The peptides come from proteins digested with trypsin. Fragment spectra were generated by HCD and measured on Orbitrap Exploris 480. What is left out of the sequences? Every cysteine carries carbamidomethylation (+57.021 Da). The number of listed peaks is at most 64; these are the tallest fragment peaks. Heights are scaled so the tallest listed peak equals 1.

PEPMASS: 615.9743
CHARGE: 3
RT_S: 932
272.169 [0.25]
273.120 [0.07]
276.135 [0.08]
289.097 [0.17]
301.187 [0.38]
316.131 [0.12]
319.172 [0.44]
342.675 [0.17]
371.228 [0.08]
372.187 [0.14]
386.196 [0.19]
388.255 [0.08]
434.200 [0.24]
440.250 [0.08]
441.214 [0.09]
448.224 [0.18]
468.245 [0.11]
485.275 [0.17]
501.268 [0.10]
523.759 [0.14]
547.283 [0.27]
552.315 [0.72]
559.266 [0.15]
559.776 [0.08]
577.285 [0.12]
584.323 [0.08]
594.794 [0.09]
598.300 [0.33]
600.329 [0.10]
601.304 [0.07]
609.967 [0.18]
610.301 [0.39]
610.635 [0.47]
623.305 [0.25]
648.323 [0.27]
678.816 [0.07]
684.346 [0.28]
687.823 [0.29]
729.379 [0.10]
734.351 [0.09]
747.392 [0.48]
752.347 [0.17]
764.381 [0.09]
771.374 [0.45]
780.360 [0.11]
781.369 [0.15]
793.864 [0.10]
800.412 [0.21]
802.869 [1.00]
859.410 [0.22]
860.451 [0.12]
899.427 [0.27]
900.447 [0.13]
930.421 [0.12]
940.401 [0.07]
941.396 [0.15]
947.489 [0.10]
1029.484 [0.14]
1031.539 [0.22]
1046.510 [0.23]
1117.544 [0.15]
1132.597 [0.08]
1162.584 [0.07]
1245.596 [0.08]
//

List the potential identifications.
KITEEGAAFQSHLDGSR [99%]

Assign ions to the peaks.
276.135 = internal-FQ, 319.172 = y3, 342.675 = y6²⁺, 386.196 = y7²⁺, 434.200 = y4, 441.214 = y8-H2O²⁺, 523.759 = y9²⁺, 547.283 = y5, 559.266 = y10²⁺, 594.794 = y11²⁺, 609.967 = precursor-H2O³⁺, 610.301 = precursor-NH3³⁺, 610.635 = precursor-NH3³⁺+i, 623.305 = y12²⁺, 678.816 = y13-H2O²⁺, 684.346 = y6, 687.823 = y13²⁺, 729.379 = b7, 752.347 = y14²⁺, 764.381 = b14²⁺, 771.374 = y7, 793.864 = y15-H2O²⁺, 800.412 = b8, 802.869 = y15²⁺, 859.410 = y16²⁺, 899.427 = y8, 947.489 = b9, 1029.484 = y9-NH3, 1046.510 = y9, 1117.544 = y10, 1162.584 = b11, 1245.596 = y12

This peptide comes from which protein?
Queuine tRNA-ribosyltransferase (tgt, Q1D3B4), residues 107 to 123.

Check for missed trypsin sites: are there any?
1; cleavage was missed after K1.

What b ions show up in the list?
b7, b8, b9, b11 and b14.